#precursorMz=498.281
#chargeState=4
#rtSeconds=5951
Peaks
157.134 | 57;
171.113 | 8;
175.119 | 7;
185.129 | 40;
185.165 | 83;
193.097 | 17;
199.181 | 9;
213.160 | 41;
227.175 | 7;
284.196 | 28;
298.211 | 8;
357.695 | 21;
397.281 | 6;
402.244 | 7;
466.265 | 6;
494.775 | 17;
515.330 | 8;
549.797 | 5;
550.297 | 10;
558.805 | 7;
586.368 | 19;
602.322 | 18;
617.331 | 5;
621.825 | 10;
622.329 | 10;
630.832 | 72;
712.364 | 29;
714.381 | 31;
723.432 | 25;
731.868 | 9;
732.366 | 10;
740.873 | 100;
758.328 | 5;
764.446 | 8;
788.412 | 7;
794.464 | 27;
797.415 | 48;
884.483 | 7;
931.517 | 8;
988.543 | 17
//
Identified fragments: 175.12 = y1+ +R, 402.24 = y3+ +NL, 515.33 = y4+ +L, 586.37 = y5+ +A, 723.43 = y6+ +H, 794.46 = y7+ +A, 931.52 = y8+ +H, 466.27 = y8++, 988.54 = y9+ +G, 494.78 = y9++, 558.81 = y10++ +Q, 602.32 = y11++ +S, 630.83 = y12++ +G, 712.36 = y13++ +Y, 740.87 = y14++ +G, 797.42 = y15++ +L, 213.16 = b2+ +VI, 284.20 = b3+ +A, 397.28 = b4+ +I, 550.30 = y10-NH3++, 621.83 = y12-H2O++, 731.87 = y14-H2O++, 732.37 = y14-NH3++, 788.41 = y15-H2O++, 185.17 = a2+, 157.13 = internal-IA-CO, 171.11 = internal-LG, 185.13 = internal-IA, 199.18 = internal-IL-CO, 227.18 = internal-IL, 298.21 = internal-IAI, 622.33 = y12-H2O++ 13C
Possible identities:
1. VIAILGYGSQGHAHALNLR - 0.99
Elemental formula: C89H144N28O24
Explained intensity: 88%
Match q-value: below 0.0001
Taxon: Aquifex aeolicus

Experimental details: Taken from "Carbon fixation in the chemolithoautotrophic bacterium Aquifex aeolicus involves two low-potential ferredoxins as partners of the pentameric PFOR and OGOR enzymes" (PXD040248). The material is from Aquifex aeolicus. The sample: strain: VF5; material: cells; medium: SME mineral medium with H2/CO2 and thiosulfate; time: late exponential phase; extract: soluble fraction. Protease used: trypsin. Fragmentation was carried out by HCD, with Q Exactive as the instrument.